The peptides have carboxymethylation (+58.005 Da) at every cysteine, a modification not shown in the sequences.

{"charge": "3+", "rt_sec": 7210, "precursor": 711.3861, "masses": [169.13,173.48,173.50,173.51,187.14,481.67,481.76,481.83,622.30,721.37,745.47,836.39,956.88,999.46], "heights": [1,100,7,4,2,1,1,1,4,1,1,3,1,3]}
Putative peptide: TLPVPVVSLNIYDVGSTAMR (prob. 60%)
Precursor neutral mass: 2131.136 Da
Ion assignments: 187.14 a2; 622.30 y6; 721.37 y7; 836.39 y8; 999.46 y9

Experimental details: The sample derives from Sus scrofa. Sample details: material: vocal fold; treatment: decellularized. Digestion protease: trypsin. Spectra from Orbitrap Fusion.